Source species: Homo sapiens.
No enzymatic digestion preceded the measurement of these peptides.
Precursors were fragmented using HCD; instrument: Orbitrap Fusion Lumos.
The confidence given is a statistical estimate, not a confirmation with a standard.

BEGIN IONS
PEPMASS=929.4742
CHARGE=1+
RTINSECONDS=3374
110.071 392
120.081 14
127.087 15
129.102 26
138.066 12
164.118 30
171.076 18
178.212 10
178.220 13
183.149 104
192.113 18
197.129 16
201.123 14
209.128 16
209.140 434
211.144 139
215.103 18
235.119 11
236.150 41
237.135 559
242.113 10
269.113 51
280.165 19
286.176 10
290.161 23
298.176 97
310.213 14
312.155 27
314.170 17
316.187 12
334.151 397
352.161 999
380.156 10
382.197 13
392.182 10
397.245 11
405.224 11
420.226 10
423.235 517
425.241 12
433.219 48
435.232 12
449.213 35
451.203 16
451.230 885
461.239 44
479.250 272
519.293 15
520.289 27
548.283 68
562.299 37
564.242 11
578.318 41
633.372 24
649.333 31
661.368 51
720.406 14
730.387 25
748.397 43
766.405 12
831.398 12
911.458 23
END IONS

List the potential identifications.
HVDVPLSY, probability 99%

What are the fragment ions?
y2: 269.113
y3: 382.197
y4: 479.250
y5: 578.318
b2: 237.135
b3: 352.161
b4: 451.230
b5: 548.283
b6: 661.368
b7: 748.397
y4-H2O: 461.239
b4-H2O: 433.219
b7-H2O: 730.387
a2: 209.140
a4: 423.235
a5: 520.289
a6: 633.372
a7: 720.406
p-H2O: 911.458
internal-PL-CO: 183.149
internal-VP: 197.129
internal-LS: 201.123
internal-PL: 211.144
internal-VD: 215.103
internal-PLS-H2O: 280.165
internal-PLS: 298.176
internal-VPL: 310.213
internal-DVP: 312.155
internal-VDV: 314.170
internal-VPLS: 397.245
internal-DVPL: 425.241
H immonium: 110.071